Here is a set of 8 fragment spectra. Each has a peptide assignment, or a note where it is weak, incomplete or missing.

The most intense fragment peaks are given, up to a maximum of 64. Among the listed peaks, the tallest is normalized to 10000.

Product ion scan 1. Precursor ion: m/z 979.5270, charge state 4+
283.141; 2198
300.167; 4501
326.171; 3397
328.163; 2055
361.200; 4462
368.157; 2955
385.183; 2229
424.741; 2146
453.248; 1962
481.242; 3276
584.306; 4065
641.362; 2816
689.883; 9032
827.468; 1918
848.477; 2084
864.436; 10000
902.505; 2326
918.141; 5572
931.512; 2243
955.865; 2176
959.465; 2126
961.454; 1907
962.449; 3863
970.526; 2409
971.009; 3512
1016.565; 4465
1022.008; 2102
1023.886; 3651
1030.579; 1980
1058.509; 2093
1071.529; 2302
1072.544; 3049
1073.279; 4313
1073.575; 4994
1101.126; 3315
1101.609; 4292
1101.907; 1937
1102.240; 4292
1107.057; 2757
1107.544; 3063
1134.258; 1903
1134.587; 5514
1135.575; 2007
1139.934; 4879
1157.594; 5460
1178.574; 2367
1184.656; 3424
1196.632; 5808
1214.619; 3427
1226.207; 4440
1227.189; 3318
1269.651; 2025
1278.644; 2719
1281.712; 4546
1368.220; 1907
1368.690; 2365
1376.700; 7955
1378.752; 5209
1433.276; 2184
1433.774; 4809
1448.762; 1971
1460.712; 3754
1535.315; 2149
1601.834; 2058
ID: GGNVGINSFGFGGSNVHIILRPNTQPPPAPAPH(cam)ATLPR
Confidence: less likely
Could also be: none close
Fragment ions:
  300.167 a4
  328.163 b4
  368.157 b5-NH3
  385.183 b5
  424.741 y7²⁺
  481.242 b6-NH3
  584.306 y11-NH3²⁺
  641.362 y12²⁺
  689.883 y13²⁺
  848.477 y7
  955.865 y27³⁺
  971.009 b20²⁺
  1016.565 y9
  1023.886 y29³⁺
  1101.126 y20²⁺
  1101.907 y31³⁺
  1102.240 y31³⁺ iso1
  1139.934 y32³⁺
  1184.656 y11
  1196.632 y34³⁺
  1226.207 y22²⁺
  1281.712 y12
  1378.752 y13
  1433.276 y27²⁺
  1433.774 y27²⁺ iso1
  1535.315 y29²⁺

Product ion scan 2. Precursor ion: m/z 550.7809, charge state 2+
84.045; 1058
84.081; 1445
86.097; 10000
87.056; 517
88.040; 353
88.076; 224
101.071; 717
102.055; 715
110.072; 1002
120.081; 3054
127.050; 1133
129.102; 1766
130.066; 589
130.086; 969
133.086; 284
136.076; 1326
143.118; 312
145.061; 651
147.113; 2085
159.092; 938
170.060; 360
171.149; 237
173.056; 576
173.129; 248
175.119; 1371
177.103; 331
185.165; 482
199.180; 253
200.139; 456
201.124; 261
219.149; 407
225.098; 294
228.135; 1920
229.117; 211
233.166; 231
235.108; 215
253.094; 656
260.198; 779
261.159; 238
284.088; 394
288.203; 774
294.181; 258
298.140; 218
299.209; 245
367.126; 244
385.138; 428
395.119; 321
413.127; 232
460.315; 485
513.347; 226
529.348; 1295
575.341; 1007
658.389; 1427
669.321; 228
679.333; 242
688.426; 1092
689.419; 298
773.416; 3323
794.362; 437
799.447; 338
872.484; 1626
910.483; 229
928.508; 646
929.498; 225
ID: GDE(-h2o)ELDSLIK
Confidence: about even
Could also be: GDEE(-h2o)LDSLIK [about even]
Fragment ions, taking the likeliest candidate:
  84.045 imm. E-H2O
  84.081 imm. K-NH3
  86.097 imm. L/I
  88.040 imm. D
  102.055 imm. E
  129.102 y1-H2O
  130.086 y1-NH3
  145.061 a2
  147.113 y1
  173.056 b2
  260.198 y2
  284.088 b3
  385.138 a4
  395.119 b4-H2O
  413.127 b4
  460.315 y4
  575.341 y5
  688.426 y6
  910.483 y8-H2O
  928.508 y8

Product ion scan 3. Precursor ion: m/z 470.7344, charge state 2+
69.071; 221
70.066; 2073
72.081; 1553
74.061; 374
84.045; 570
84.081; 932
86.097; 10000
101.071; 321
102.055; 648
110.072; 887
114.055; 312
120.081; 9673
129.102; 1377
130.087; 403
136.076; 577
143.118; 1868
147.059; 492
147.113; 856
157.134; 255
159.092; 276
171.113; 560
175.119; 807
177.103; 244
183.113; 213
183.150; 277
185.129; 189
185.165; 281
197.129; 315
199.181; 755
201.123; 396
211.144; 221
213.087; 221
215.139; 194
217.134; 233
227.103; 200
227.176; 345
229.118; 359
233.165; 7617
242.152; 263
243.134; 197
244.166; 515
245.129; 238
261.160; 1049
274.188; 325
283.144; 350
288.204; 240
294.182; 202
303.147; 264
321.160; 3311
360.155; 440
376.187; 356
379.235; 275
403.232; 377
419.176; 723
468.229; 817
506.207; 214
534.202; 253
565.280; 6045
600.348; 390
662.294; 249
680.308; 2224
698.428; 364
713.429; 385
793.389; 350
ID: FIDPFC(pam)K
Confidence: highly likely
Could also be: none close
Modified residues: propionamide on C6 | Monoisotopic mass: 939.4524 Da | Intensity explained: 75% | Order taken from the database: none
Fragment ions:
  70.066 imm. P
  84.081 imm. K-NH3
  86.097 imm. L/I
  120.081 imm. F
  129.102 y1-H2O
  130.087 y1-NH3
  147.113 y1
  201.123 ID-CO internal
  213.087 DP internal
  217.134 PF-CO internal
  229.118 ID internal
  233.165 a2
  245.129 PF internal
  261.160 b2
  283.144 y4²⁺
  303.147 y2-H2O
  321.160 y2
  360.155 DPF internal
  376.187 b3
  419.176 PFC(pam) internal
  468.229 y3
  534.202 DPFC(pam) internal
  565.280 y4
  662.294 y5-H2O
  680.308 y5
  793.389 y6

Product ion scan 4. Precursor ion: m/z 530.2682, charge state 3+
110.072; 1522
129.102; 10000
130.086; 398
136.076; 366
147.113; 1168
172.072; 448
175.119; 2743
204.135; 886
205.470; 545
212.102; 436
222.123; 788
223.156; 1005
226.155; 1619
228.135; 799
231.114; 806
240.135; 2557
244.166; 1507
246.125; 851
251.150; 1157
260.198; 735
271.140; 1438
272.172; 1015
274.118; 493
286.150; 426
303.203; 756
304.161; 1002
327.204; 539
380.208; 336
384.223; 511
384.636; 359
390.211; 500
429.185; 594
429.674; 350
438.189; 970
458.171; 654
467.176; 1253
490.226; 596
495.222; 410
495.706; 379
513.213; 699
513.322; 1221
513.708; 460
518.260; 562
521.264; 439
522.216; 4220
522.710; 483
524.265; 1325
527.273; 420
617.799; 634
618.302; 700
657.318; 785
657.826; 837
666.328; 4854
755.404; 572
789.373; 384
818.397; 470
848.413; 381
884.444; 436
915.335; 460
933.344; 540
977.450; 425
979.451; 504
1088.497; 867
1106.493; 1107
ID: EKPKEEEW(diox)EKPK
Confidence: highly likely
Could also be: none close
Modified residues: dioxidation on W8 | Monoisotopic mass: 1587.7781 Da | Intensity explained: 46% | Order taken from the database: E1-K2, E7-W8, E9-K10
Fragment ions:
  129.102 y1-H2O
  130.086 y1-NH3
  147.113 y1
  226.155 y2-H2O
  240.135 b2-H2O
  244.166 y2
  251.150 y4²⁺
  327.204 a3
  524.265 precursor-H2O³⁺
  617.799 y9²⁺
  618.302 y9²⁺ iso1
  657.318 y10-H2O²⁺
  657.826 y10-NH3²⁺
  666.328 y10²⁺
  848.413 y6
  977.450 y7
  1088.497 b8
  1106.493 y8

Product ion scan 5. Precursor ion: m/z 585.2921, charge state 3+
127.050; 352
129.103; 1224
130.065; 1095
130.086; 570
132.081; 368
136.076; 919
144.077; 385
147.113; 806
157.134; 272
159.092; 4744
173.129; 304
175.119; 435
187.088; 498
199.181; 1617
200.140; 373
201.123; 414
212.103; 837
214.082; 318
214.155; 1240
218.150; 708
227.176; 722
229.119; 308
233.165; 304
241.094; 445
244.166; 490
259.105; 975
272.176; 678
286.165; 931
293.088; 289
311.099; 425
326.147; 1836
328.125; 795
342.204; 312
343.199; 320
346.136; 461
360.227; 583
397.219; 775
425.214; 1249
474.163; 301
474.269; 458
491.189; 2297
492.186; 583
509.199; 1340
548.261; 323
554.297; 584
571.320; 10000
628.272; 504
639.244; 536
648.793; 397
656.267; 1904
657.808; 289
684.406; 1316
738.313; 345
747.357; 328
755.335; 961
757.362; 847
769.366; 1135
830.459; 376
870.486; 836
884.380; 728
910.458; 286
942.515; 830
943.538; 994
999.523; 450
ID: (cam)-NSSYFVEWIPNNVK
Confidence: more likely than not
Could also be: none close
Fragment ions:
  129.103 y1-H2O
  130.086 y1-NH3
  136.076 imm. Y
  144.077 a1
  147.113 y1
  159.092 imm. W
  201.123 VE-CO internal
  212.103 PN internal
  229.119 VE internal
  241.094 b2-H2O
  259.105 b2
  286.165 y5²⁺
  326.147 PNN internal
  328.125 b3-H2O
  343.199 y3-NH3
  346.136 b3
  360.227 y3
  425.214 PNNV internal
  474.269 y4
  491.189 b4-H2O
  509.199 b4
  554.297 y5-NH3
  571.320 y5
  628.272 a5
  639.244 b5-NH3
  656.267 b5
  684.406 y6
  738.313 b6-NH3
  755.335 b6
  870.486 y7
  884.380 b7
  999.523 y8

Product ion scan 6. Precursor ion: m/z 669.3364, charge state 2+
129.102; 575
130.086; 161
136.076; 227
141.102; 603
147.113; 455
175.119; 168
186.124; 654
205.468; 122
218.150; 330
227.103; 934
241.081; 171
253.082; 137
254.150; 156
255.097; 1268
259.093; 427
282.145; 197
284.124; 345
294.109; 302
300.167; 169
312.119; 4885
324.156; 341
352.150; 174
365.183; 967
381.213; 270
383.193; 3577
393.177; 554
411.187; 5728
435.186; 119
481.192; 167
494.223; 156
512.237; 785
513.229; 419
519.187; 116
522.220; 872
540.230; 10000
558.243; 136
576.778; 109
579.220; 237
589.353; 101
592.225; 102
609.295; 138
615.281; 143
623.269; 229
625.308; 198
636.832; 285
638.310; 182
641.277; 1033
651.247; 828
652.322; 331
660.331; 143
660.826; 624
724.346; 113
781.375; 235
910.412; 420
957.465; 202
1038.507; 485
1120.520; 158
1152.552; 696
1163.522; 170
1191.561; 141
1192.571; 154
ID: K(cam)NKEEAAEYAK
Confidence: less likely
Could also be: (cam)-KNKEEAAEYAK [less likely]
Fragment ions, taking the likeliest candidate:
  129.102 y1-H2O
  130.086 y1-NH3
  136.076 imm. Y
  147.113 y1
  218.150 y2
  282.145 y5-H2O²⁺
  300.167 b2
  381.213 y3
  576.778 y10²⁺
  652.322 y6
  660.331 precursor-H2O²⁺
  660.826 precursor-NH3²⁺
  781.375 y7
  910.412 y8
  957.465 b8
  1038.507 y9
  1120.520 b9
  1152.552 y10
  1191.561 b10
  1192.571 b10 iso1

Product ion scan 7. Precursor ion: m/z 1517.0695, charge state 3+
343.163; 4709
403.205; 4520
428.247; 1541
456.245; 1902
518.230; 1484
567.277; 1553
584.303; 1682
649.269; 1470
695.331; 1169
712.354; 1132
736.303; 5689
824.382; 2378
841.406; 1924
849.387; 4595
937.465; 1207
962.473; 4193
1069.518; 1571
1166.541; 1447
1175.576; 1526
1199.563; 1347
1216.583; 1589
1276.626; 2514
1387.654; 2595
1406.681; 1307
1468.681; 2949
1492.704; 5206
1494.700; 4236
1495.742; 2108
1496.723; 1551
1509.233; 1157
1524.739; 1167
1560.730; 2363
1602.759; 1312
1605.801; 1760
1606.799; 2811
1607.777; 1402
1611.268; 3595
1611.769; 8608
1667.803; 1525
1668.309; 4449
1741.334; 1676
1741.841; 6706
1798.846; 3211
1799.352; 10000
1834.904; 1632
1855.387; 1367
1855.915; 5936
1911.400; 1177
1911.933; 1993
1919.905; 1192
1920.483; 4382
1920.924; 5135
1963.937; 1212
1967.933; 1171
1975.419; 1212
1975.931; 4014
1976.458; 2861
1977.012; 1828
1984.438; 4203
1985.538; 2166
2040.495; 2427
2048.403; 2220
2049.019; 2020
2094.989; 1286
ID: LDNLQQEIDFLTALYQAELSQMQTQISETNVILSMDNNR, carrying a sodium ion in place of a proton (+21.982 Da) at an undetermined site
Confidence: highly likely
Could also be: none close
Fragment ions:
  343.163 b3
  403.205 y3
  428.247 a4
  456.245 b4
  518.230 y4
  567.277 b5-NH3
  584.303 b5
  649.269 y5
  695.331 b6-NH3
  712.354 b6
  736.303 y6
  824.382 b7-NH3
  841.406 b7
  849.387 y7
  937.465 b8-NH3
  962.473 y8
  1069.518 b9
  1175.576 y10
  1199.563 b10-NH3
  1216.583 b10
  1276.626 y11
  1387.654 y12-H2O
  1492.704 y13
  1524.739 y26²⁺
  1605.801 y14
  1606.799 y14 iso1
  1834.904 y16
  1977.012 b17
  2094.989 y36-H2O²⁺

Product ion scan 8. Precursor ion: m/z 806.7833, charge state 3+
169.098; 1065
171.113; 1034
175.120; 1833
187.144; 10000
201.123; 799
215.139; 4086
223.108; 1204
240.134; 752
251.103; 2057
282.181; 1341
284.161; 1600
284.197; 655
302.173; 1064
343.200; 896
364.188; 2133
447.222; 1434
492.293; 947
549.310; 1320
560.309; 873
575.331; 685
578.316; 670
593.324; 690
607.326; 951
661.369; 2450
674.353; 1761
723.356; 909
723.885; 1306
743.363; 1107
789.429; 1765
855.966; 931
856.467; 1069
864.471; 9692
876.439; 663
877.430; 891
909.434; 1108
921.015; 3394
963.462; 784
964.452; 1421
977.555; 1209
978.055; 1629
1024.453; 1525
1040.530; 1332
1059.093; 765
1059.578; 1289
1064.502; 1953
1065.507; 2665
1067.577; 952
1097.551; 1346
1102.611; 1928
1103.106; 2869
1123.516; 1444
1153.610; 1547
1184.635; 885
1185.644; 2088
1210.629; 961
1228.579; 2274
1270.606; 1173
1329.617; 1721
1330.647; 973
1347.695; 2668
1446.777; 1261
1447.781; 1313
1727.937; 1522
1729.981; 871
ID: TLSYLLPAIVH(cam)INHQPFLER
Confidence: about even
Could also be: TLSYLLPAIVHINH(cam)QPFLER [less likely]
Fragment ions, taking the likeliest candidate:
  169.098 PA internal
  175.120 y1
  187.144 a2
  201.123 LS internal
  215.139 b2
  223.108 SY-CO internal
  251.103 SY internal
  282.181 LPA internal
  284.161 b3-H2O
  284.197 AIV internal
  302.173 b3
  364.188 LSY internal
  447.222 b4-H2O
  560.309 b5-H2O
  575.331 PAIVH(cam) internal
  578.316 b5
  661.369 y5
  674.353 y10²⁺
  723.885 y11²⁺
  789.429 y6
  855.966 y14-NH3²⁺
  856.467 y14-NH3²⁺ iso1
  864.471 y14²⁺
  921.015 y15²⁺
  977.555 y16²⁺
  978.055 y16²⁺ iso1
  1040.530 y8
  1059.093 y17²⁺
  1102.611 y18²⁺
  1103.106 y18²⁺ iso1
  1153.610 y9
  1347.695 y10
  1446.777 y11
  1447.781 y11 iso1
  1727.937 y14

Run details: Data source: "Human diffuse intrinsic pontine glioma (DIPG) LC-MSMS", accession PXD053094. Taxonomy: Homo sapiens. Recorded for this sample: material: anti-Flag immunoprecipitate from whole-cell lysate; extract: Flag affinity pull-down, SDS-PAGE gel bands. Protein digestion was performed with trypsin. MS2 spectra: HCD, acquired on Q Exactive HF.